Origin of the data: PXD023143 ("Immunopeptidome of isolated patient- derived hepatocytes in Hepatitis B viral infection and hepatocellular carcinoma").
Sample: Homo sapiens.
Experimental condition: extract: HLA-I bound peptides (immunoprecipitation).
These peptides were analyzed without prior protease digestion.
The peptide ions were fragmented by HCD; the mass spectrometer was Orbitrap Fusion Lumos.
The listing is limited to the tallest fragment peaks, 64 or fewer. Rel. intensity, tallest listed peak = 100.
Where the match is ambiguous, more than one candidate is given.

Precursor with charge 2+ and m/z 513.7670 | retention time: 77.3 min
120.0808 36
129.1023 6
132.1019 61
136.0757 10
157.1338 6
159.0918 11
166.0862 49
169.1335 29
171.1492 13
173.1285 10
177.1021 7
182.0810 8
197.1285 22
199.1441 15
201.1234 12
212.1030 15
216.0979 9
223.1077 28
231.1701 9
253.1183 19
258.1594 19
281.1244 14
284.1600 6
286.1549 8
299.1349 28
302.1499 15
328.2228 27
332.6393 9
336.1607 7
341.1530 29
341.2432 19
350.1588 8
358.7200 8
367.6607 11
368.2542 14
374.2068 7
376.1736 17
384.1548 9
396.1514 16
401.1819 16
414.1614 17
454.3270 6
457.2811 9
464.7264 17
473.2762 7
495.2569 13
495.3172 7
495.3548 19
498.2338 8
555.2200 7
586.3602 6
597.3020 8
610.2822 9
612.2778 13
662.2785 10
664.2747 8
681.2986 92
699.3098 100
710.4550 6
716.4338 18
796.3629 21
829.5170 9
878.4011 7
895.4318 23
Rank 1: WVDPNSPVL
Probability correct: 0.99
Mods: none | Formula: C48H71N11O14 | Calculated monoisotopic mass: 1025.5182 Da | Cleavages seen: 7 of 8 | Neutral mass: 1025.519 Da | Residues whose order the peaks leave open: W1-V2
Identified fragments:
120.0808 36 ?
129.1023 6 ?
132.1019 61 y1
136.0757 10 ?
157.1338 6 ?
159.0918 11 immonium W
166.0862 49 ?
169.1335 29 ?
171.1492 13 ?
173.1285 10 ?
177.1021 7 ?
182.0810 8 ?
197.1285 22 ?
199.1441 15 ?
201.1234 12 ?
212.1030 15 ?
216.0979 9 ?
223.1077 28 ?
231.1701 9 y2
253.1183 19 ?
258.1594 19 a2
281.1244 14 internal PNS-H2O
284.1600 6 internal SPV
286.1549 8 b2
299.1349 28 internal PNS
302.1499 15 ?
328.2228 27 y3
332.6393 9 ?
336.1607 7 ?
341.1530 29 ?
341.2432 19 ?
350.1588 8 ?
358.7200 8 ?
367.6607 11 ?
368.2542 14 ?
374.2068 7 ?
376.1736 17 ?
384.1548 9 ?
396.1514 16 ?
401.1819 16 b3
414.1614 17 internal DPNS
454.3270 6 ?
457.2811 9 ?
464.7264 17 ?
473.2762 7 ?
495.2569 13 internal PNSPV
495.3172 7 ?
495.3548 19 ?
498.2338 8 b4
555.2200 7 ?
586.3602 6 ?
597.3020 8 ?
610.2822 9 ?
612.2778 13 b5
662.2785 10 ?
664.2747 8 ?
681.2986 92 b6-H2O
699.3098 100 b6
710.4550 6 ?
716.4338 18 ?
796.3629 21 b7
829.5170 9 ?
878.4011 7 b8-NH3
895.4318 23 b8